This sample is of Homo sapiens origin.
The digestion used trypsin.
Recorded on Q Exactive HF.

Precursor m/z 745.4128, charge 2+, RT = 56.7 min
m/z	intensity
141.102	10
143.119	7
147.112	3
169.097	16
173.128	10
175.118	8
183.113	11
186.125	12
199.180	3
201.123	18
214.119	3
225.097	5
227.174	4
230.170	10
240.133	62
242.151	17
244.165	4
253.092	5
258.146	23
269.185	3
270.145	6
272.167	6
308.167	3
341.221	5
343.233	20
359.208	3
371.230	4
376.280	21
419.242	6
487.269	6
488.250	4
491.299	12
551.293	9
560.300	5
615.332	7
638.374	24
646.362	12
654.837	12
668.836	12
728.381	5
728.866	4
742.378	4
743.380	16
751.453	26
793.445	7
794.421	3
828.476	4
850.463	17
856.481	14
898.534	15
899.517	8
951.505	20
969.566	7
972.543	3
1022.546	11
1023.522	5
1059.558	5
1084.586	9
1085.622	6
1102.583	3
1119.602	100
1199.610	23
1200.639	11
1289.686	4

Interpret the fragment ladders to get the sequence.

Precursor (2+) at m/z 745.4128: neutral mass 1488.811 Da.

y-ion series, C-terminus onward, starting at 19.018 (water plus a proton):
y1 175.118: +156.100 = R
y2 272.167: +97.049 = P
y3 419.242: +147.075 = F
y 646.362: +227.120 = a gap that could be A + R, or L/I + N, or Q + V
y 793.445: +147.083 = F
y 850.463: +57.018 = G
y 951.505: +101.042 = T
y 1022.546: +71.041 = A
y 1119.602: +97.056 = P
Delta (MH+ - last y): 370.22 = residues not identified by this step

b series, N-terminal end first, starting from the mass of a proton (1.007):
b2 201.123: +200.116 = a gap that could be L/I + S, or T + V
b3 258.146: +57.023 = G
b4 371.230: +113.084 = L/I

Sequence with mass gaps: [200.116]GLPATGF[227.120]FPR. Each L may be isoleucine.

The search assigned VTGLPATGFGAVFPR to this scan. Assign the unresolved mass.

VT accounts for the 200.116 gap (calc. 200.116).
GAV accounts for the 227.120 gap (calc. 227.127).
The peptide's calculated mass is 1488.809 Da.

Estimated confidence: almost certain
Annotated peaks: internal PA-CO = 141.102, internal PA = 169.097, a2 = 173.128, y1 = 175.118, b2-H2O = 183.113, b2 = 201.123, b3-H2O = 240.133, b3 = 258.146, internal PAT = 270.145, y2 = 272.167, a4 = 343.233, b4 = 371.230, y3 = 419.242, y11-H2O++ = 551.293, y11++ = 560.300, y6 = 646.362, y7 = 793.445, y8 = 850.463, y9 = 951.505, y10 = 1022.546, y11-NH3 = 1102.583, y11 = 1119.602, b13-H2O = 1200.639, y13 = 1289.686